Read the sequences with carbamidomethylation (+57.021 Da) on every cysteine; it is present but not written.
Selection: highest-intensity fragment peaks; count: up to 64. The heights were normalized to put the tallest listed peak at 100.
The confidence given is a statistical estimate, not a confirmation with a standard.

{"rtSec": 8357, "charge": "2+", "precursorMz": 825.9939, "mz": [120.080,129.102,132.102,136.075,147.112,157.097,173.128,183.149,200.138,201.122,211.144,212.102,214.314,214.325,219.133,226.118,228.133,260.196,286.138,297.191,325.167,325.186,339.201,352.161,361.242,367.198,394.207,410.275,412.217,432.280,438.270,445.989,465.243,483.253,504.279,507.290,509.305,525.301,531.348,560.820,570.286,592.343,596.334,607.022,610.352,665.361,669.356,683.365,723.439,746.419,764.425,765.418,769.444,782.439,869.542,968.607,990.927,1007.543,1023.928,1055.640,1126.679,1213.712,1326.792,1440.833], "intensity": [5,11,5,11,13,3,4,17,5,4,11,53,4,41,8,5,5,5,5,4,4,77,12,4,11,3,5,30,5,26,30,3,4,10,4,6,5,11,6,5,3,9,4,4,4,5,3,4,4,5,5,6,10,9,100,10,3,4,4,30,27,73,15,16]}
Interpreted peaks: 147.11 (y1), 260.20 (y2), 361.24 (y3), 432.28 (y4), 531.35 (y5), 869.54 (y8), 968.61 (y9), 1055.64 (y10), 1126.68 (y11), 1213.71 (y12), 1326.79 (y13), 1440.83 (y14), 769.44 (y15^2), 211.14 (b2), 325.19 (b3), 438.27 (b4), 525.30 (b5), 596.33 (b6), 683.37 (b7), 782.44 (b8), 1007.54 (b10), 129.10 (y1-H2O), 507.29 (b5-H2O), 665.36 (b7-H2O), 764.43 (b8-H2O), 765.42 (b8-NH3), 183.15 (a2), 297.19 (a3), 410.28 (a4), 173.13 (int(IS-CO)), 200.14 (int(NI-CO)), 201.12 (int(IS)), 212.10 (int(PN)), 226.12 (int(PQ)), 228.13 (int(NI)), 339.20 (int(PQL)), 412.22 (int(PNIS)), 483.25 (int(PNISA)), 509.31 (int(PQLVA)), 570.29 (int(PNISAS)), 610.35 (int(PQLVAT))
Best match: LPNISASVPQLVATIK (99%)
Modified residues: none
Chemical formula: C75H131N19O22
Error: +1.0 ppm
Intensity explained: 83%
Bond coverage: 14 of 15
Measured neutral mass: 1649.973 Da
Order not shown by the fragments: P9-Q10

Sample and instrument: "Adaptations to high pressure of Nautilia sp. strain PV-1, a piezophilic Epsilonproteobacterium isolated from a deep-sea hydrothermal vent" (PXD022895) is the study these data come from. The sample material stems from Nautilia sp. PV-1. Conditions of this sample: strain: PV-1; material: cells; genome: NZ_CP026530. Protein cleavage by trypsin. Instrument of acquisition: Q Exactive HF.